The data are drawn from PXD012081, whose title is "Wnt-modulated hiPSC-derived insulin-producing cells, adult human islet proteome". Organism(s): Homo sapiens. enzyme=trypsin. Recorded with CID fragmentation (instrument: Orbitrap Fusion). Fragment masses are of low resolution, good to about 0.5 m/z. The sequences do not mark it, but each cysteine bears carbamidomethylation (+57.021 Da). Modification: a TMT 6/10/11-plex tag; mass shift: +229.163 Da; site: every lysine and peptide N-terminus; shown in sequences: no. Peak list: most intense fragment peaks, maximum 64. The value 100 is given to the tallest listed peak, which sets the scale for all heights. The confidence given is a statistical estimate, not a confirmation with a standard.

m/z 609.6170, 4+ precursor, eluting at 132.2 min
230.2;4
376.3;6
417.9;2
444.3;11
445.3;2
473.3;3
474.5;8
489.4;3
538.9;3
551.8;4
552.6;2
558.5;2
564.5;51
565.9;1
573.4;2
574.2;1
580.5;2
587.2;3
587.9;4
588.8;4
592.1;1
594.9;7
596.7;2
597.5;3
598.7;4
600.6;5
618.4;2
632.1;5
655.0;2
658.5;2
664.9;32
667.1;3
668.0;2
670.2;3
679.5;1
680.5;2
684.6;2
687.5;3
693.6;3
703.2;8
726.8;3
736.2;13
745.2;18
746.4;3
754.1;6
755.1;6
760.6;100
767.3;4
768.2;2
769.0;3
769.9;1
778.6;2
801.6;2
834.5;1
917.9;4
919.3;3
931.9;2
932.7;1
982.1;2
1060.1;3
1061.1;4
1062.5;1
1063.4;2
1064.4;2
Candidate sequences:
- VDWDKAWEITKK - high, 99%
Molecular formula: C103[13C]16H187N21[15N]4O28
Precursor error: -0.3 ppm
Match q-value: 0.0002
From protein: Glycogen phosphorylase, brain form (PYGB, P11216)
Position in protein: 360-371
Taxon: Homo sapiens
What each peak is: 376.3 is y1, 474.5 is y4^2, 538.9 is y5^2, 632.1 is y6^2, 564.5 is y8^3, 664.9 is y10^3, 703.2 is y11^3, 444.3 is b2, 551.8 is b5^2, 680.5 is b7^2, 745.2 is b8^2, 736.2 is b8-H2O^2 or b8-NH3^2, 445.3 is b2 13C